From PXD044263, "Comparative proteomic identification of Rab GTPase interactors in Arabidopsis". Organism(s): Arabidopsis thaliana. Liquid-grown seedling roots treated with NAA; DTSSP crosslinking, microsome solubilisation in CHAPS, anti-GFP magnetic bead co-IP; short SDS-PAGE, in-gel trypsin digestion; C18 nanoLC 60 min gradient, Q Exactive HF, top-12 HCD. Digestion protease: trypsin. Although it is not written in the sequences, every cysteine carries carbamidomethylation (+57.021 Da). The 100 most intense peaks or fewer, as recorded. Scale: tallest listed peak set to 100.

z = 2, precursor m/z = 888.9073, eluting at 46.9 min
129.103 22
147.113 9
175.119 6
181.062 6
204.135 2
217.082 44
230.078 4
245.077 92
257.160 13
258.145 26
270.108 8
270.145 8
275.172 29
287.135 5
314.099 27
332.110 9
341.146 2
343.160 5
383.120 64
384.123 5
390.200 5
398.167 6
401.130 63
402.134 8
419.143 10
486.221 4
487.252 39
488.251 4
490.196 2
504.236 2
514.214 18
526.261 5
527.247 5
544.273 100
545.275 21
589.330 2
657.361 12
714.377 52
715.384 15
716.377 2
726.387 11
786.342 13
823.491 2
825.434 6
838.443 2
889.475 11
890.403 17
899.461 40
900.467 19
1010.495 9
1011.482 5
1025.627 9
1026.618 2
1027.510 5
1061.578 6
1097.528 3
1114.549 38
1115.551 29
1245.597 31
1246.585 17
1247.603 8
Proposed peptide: DESSIMSQGQGLGPDQK
Conf.: 0.99
Modified residues: none | Chemical formula: C71H117N21O30S | Precursor mass error: +0.3 ppm | Bonds covered: 14 of 16 | Observed mass: 1775.800 Da | Order taken from the database: D1-E2, G9-Q10
Peak identities:
ion	m/z
y1	147.113
y2	275.172
y3	390.200
y4	487.252
y5	544.273
y6	657.361
y7	714.377
y9	899.461
y10	1027.510
y11	1114.549
y12	1245.597
b2	245.077
b3	332.110
b4	419.143
y1-H2O	129.103
y2-H2O	257.160
y2-NH3	258.145
y5-H2O	526.261
y5-NH3	527.247
y10-NH3	1010.495
y11-NH3	1097.528
b3-H2O	314.099
b4-H2O	401.130
b5-H2O	514.214
a2	217.082
int(GPD)	270.108
int(PDQ)	341.146
int(GPDQ)	398.167
b4-H2O+i	402.134
y4+i	488.251
y5+i	545.275
y7+i	715.384
y9+i	900.467
y11+i	1115.551